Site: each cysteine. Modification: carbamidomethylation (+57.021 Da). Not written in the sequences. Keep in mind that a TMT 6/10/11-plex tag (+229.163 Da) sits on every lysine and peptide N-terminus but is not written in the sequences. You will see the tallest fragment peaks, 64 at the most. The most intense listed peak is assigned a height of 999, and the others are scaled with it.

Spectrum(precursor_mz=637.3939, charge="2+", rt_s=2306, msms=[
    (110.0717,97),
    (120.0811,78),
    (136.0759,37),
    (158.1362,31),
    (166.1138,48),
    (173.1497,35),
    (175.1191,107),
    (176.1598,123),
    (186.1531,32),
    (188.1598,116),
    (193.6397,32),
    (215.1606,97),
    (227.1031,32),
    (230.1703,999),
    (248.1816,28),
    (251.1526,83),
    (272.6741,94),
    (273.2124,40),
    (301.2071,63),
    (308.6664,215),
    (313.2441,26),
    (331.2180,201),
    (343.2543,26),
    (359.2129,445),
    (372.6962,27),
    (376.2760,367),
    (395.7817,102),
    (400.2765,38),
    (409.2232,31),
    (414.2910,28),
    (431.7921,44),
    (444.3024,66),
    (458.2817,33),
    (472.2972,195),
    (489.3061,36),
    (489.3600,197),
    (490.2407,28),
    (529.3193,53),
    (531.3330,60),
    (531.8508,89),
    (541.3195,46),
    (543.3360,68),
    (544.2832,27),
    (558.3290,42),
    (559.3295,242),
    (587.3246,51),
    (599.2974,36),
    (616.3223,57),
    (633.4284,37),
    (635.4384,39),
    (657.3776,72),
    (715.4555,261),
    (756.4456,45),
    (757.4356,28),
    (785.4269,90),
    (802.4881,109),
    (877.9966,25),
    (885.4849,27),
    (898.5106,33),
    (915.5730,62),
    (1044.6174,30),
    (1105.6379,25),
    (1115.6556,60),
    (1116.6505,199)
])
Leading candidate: ELSPELK (confidence 0.95)
Mods: only the fixed ones; Monoisotopic mass: 1272.7695 Da; Precursor mass error: +2.9 ppm; Share of listed intensity explained: 54%; Bonds covered: 5 of 6; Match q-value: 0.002; Measured neutral mass: 1272.773 Da; Residues whose order the peaks leave open: P4-E5
Assigned peaks: tag ion (230.1703), a1 (331.2180), b1 (359.2129), y1 (376.2760), a2 (444.3024), b2 (472.2972), y2 (489.3600), a3 (531.3330), b3-H2O (541.3195), b3 (559.3295), y4 (715.4555), b5 (785.4269), y5 (802.4881), b6 (898.5106), y6 (915.5730)

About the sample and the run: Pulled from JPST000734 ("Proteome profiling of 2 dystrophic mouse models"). Species sampled: Mus musculus. Proteome profiling of tibialis anterior muscle from wild-type C57BL/6 mice and two dystrophin-deficient Duchenne muscular dystrophy models (mdx and mdx52) at three ages, with three mice per group. Each age was analysed as one TMT10 set containing all three genotypes, then fractionated by peptide isoelectric focusing. Experimental condition: strain: C57BL/6 background; material: tibialis anterior muscle; health: mixed: healthy and Duchenne muscular dystrophy models; multiplexed genotypes: wild type, mdx, mdx52 (3 mice each); fraction: IEF fraction 45. Protease: trypsin. Instrument used: Q Exactive. Fragmentation used: HCD.